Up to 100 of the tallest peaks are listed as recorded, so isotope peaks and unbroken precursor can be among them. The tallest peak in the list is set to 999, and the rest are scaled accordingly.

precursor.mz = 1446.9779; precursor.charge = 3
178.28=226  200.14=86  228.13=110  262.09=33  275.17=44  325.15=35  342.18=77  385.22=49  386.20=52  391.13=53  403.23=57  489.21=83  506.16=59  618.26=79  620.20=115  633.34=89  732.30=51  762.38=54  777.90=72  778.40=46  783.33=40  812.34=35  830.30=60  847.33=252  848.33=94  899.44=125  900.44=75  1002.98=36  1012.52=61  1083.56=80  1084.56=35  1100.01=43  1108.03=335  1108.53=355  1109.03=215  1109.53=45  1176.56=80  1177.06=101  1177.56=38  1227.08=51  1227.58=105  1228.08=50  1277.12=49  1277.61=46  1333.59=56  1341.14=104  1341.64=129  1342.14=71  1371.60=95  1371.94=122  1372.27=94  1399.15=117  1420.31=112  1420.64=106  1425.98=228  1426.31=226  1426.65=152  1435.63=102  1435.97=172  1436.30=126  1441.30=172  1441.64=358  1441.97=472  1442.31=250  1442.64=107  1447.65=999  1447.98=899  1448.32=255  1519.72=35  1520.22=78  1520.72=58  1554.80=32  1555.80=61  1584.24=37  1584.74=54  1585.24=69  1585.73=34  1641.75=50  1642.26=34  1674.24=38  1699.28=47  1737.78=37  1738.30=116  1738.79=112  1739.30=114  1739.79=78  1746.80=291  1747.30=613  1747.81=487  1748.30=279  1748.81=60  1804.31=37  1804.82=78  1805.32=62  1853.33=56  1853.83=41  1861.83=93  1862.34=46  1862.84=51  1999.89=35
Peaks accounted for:
200.14,a2
228.13,b2
262.09,int. NM(+15.99)
275.17,y2
325.15,b3-NH3
342.18,b3
385.22,y3-H2O
386.20,y3-NH3
391.13,int. NM(+15.99)E
403.23,y3
489.21,b4
506.16,int. M(+15.99)END
618.26,b5
633.34,y5
732.30,b6
762.38,y6
777.90,y13++
778.40,y13++ iso1
783.33,b7-CH4SO
830.30,b7-NH3
847.33,b7
848.33,b7 iso1
899.44,y7
900.44,y7 iso1
1012.52,y8
1083.56,y9
1084.56,y9 iso1
1108.03,y19++
1108.53,y19++ iso1
1109.03,y19++ iso2
1109.53,y19++ iso3
1176.56,y20++
1177.06,y20++ iso1
1177.56,y20++ iso2
1227.08,y21++
1227.58,y21++ iso1
1228.08,y21++ iso2
1341.14,y23++
1341.64,y23++ iso1
1342.14,y23++ iso2
1441.30,p-NH3+++
1441.64,p-NH3+++ iso1
1441.97,p-NH3+++ iso2
1442.31,p-NH3+++ iso3
1519.72,y26++
1520.22,y26++ iso1
1520.72,y26++ iso2
1554.80,y13
1584.24,y27++
1584.74,y27++ iso1
1585.24,y27++ iso2
1585.73,y27++ iso3
1737.78,y30-H2O++
1738.30,y30-NH3++
1738.79,y30-NH3++ iso1
1739.30,y30-NH3++ iso2
1739.79,y30-NH3++ iso3
1746.80,y30++
1747.30,y30++ iso1
1747.81,y30++ iso2
1748.30,y30++ iso3
1804.31,y31++
1804.82,y31++ iso1
1805.32,y31++ iso2
Sequence: NLNM(+15.99)ENDPNNEEIDEVTHPNGNYDTELQALHEMVQQK
P(correct): 99%
Close rivals: none close
Modified residues: oxidation on M4 | Elemental formula: C179H276N52O70S2 | Calculated mass: 4337.9077 Da | Explained intensity: 60% | Bond coverage: 20 of 36 | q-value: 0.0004 | Stretches of unproven order: N1-L2, P8-N10, E12-D14, E15-V16, P19-D24, T25-Q28, M33-V34, Q36-K37

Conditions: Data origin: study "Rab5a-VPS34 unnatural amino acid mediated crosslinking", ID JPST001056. Source organism: Homo sapiens. Sample details: material: SDS-PAGE gel band of crosslinked product (~126 kDa); treatment: crosslinking with Rab5a(Q79L)-GTP carrying BrCO6K at position 84; crosslinking partner: VPS34 complex II. The peptides result from digestion with trypsin. Measurements were performed with Orbitrap Fusion Lumos as the instrument.